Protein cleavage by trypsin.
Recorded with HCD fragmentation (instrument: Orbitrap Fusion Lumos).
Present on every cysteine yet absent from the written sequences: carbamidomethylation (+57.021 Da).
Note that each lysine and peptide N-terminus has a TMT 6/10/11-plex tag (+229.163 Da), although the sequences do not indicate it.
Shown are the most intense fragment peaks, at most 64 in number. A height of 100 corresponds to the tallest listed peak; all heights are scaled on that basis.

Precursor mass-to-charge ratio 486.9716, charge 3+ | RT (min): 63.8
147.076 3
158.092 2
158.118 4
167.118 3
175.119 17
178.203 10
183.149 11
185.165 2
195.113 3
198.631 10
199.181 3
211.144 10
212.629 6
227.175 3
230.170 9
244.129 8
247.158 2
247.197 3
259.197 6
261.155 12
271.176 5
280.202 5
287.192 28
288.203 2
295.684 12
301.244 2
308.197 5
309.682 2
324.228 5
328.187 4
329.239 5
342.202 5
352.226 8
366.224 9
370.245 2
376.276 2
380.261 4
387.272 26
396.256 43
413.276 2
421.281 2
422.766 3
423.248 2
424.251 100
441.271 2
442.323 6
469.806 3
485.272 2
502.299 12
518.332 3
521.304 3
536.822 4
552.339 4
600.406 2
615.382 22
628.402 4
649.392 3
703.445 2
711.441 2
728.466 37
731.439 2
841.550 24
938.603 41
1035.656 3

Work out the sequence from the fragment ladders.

Precursor m/z 486.9716 at 3+ works out to 1457.893 Da neutral mass.

Starting from water plus a proton (19.018), the y series reads from the C-terminus:
y1 175.119: +156.101 = R
y2 288.203: +113.084 = L/I
y3 387.272: +99.069 = V
y4 502.299: +115.027 = D
y5 615.382: +113.083 = L/I
y6 728.466: +113.084 = L/I
y7 841.550: +113.084 = L/I
y8 938.603: +97.053 = P
y9 1035.656: +97.053 = P
Remaining mass between the last y ion and MH+: 423.24 = a gap, perhaps G + H, after taking off the terminal +229.16

b ions in order from the N-terminus, measured from a proton (1.007):
b1 287.192: +286.185 = G with the terminal +229.16
b2 424.251: +137.059 = H
b3 521.304: +97.053 = P
b5 731.439: +210.135 = a gap, perhaps L/I + P

The peptide matched here is GHPPLLLDVLR; its mass is calculated as 1457.892 Da. Note that the steps do not separate L from I.

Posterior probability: 99%
Marked peaks: 175.12 y1 +R; 288.20 y2 +L; 387.27 y3 +V; 502.30 y4 +D; 615.38 y5 +L; 308.20 y5^2; 728.47 y6 +L; 841.55 y7 +L; 421.28 y7^2; 938.60 y8 +P; 469.81 y8^2; 1035.66 y9 +P; 518.33 y9^2; 287.19 b1 +G; 424.25 b2 +H; 212.63 b2^2; 521.30 b3 +P; 261.16 b3^2; 309.68 b4^2 +P; 731.44 b5 +L; 366.22 b5^2; 422.77 b6^2 +L; 536.82 b8^2 +LD; 158.09 y1-NH3; 271.18 y2-NH3; 370.25 y3-NH3; 485.27 y4-NH3; 711.44 y6-NH3; 259.20 a1; 396.26 a2; 703.45 a5; 167.12 int. PP-CO; 183.15 int. PL-CO; 195.11 int. PP; 199.18 int. LL-CO; 211.14 int. PL; 227.18 int. LL; 324.23 int. PLL; 328.19 int. LDV; 342.20 int. LLD; 441.27 int. LLDV; 552.34 int. PLLLD; 649.39 int. PPLLLD; 230.17 tag ion